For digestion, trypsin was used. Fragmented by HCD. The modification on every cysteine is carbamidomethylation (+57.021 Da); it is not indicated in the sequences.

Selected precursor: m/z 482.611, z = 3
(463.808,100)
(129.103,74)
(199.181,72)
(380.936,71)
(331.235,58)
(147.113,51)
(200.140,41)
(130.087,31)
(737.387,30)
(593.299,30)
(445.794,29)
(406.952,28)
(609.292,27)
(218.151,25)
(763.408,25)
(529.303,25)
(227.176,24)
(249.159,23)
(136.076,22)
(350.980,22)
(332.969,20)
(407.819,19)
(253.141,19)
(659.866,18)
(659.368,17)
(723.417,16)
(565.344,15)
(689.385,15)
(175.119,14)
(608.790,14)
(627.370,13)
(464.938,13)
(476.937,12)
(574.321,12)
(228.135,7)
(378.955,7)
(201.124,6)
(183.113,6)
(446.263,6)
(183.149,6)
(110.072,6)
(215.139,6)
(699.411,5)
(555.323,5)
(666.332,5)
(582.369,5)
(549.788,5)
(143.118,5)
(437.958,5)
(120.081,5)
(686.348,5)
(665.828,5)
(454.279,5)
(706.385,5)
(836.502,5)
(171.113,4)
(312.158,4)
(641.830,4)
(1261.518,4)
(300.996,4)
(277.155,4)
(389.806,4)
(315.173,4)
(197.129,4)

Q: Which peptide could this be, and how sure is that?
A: KSRPLTGLM(ox)DLAK
Assignment confidence: very strong
Lower-ranked matches: n/a

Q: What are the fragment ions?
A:
129.103,y1-H2O
130.087,y1-NH3
147.113,y1
200.140,y2-H2O
201.124,y2-NH3
218.151,y2
331.235,y3
446.263,y4
454.279,int. SRPL
476.937,p-NH3+++
529.303,y5-CH4SO
549.788,b10-NH3++
565.344,b5-NH3
582.369,b5
593.299,y5
627.370,y12-CH4SO++
659.368,y12++
659.866,y12++ isotope
699.411,y7-CH4SO
706.385,y6
723.417,b7-NH3
763.408,y7
836.502,b8-NH3

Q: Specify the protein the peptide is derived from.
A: Tubulinyl-Tyr carboxypeptidase 1 (VASH1, Q7L8A9), residues 146 to 158.

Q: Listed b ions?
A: b5.

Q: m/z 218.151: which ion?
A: Ion y2 is the peak at m/z 218.151: the last 2 residues (AK), charge 1+.

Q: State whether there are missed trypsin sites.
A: missed=1; after K1.